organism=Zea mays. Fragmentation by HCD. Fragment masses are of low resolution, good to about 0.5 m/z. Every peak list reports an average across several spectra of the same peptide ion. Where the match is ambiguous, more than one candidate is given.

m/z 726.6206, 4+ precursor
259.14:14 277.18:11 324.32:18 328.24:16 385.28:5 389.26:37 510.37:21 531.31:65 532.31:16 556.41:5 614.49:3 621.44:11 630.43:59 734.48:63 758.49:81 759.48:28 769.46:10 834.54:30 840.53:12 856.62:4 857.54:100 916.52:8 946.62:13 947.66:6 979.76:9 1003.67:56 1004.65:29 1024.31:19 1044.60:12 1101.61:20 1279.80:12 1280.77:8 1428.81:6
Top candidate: HHNAAVQVPIGLEEEFEGLVDLVEMK - fairly confident
Modifications: none; Molecular formula: C129H203N33O41S; Monoisotopic mass: 2902.4535 Da; Intensity explained: 77%; Order not shown by the fragments: H1-N3, P9-E13, F16-E17, L19-V20, D21-K26
Ion assignments: b3 = 389.26 | b5 = 531.31 | b5 13C = 532.31 | b6 = 630.43 | y6 = 734.48 | b7 = 758.49 | b7 13C = 759.48 | y13^2+ = 769.46 | b8-17 = 840.53 | b8 = 857.54 | y8 = 946.62 | y8 13C = 947.66 | b18^2+ = 979.76 | y9 = 1003.67 | y9 13C = 1004.65 | y18^2+ = 1024.31 | y11 = 1279.80 | y11 13C = 1280.77